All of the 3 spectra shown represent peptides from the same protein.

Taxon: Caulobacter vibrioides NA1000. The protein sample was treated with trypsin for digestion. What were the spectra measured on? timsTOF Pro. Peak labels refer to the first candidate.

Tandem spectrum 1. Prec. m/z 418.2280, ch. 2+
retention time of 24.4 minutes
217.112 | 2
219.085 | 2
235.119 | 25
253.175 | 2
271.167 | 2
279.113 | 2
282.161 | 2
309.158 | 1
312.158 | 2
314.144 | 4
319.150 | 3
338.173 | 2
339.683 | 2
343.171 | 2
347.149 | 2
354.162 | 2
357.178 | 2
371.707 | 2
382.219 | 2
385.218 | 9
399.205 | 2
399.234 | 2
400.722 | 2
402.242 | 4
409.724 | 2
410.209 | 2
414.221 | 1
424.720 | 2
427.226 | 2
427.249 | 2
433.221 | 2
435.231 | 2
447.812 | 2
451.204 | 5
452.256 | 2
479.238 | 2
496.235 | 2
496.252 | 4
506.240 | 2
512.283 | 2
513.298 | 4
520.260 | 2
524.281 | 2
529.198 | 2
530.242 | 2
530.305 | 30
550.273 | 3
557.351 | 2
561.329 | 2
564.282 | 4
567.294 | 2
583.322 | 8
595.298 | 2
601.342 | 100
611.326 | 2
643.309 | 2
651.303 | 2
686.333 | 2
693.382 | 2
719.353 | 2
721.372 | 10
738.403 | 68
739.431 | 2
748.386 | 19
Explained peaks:
y3 +NLR	402.242
y4 +Q	530.305
y5 +A	601.342
y6 +H	738.403
b2 +PH	235.119
y3-17	385.218
y6-17	721.372
b2-18	217.112
b5-18	530.242
int(AQN)	314.144
int(HAQN)	451.204
Assignment: PHAQNLR
Estimated confidence: 90%

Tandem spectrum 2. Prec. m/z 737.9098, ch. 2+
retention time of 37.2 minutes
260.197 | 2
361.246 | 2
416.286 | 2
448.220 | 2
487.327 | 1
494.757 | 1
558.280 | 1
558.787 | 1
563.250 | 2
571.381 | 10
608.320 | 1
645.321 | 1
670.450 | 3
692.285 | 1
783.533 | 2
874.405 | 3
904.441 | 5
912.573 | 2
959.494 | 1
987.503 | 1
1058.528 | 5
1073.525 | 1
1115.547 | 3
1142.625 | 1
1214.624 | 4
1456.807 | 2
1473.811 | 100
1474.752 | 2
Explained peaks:
y2 +IK	260.197
y3 +T	361.246
y5 +PI	571.381
y6 +V	670.450
y7 +I	783.533
y8 +E	912.573
y10 +DD	1142.625
b4	448.220
b5 +D	563.250
b6 +E	692.285
b8 +IV	904.441
b11(2+) +PIT	608.320
Assignment: GKFDDEIVPITIK
Estimated confidence: 99%

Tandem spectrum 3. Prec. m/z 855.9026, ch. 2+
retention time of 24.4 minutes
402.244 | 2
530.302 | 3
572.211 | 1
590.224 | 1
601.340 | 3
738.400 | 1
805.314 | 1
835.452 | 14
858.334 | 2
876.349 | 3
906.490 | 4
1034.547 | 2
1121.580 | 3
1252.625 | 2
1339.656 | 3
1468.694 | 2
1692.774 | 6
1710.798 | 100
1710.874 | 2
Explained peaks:
y3 +NLR	402.244
y4 +Q	530.302
y5 +A	601.340
y6 +H	738.400
y7 +P	835.452
y8 +A	906.490
y9 +Q	1034.547
y10 +S	1121.580
y11 +M	1252.625
y12 +S	1339.656
y13 +E	1468.694
b6	590.224
b8 +SQ	805.314
b9 +A	876.349
b6-18	572.211
b9-18	858.334
parent	1710.798
Assignment: GGQESMSQAPHAQNLR
Estimated confidence: 99%

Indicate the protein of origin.
Acetyl-CoA acetyltransferase (CCNA_00544, A0A0H3C5Q0).

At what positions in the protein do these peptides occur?
GGQESMSQAPHAQNLR (113-128), PHAQNLR (122-128), GKFDDEIVPITIK (192-204).

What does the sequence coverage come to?
29 of 391 residues (7%).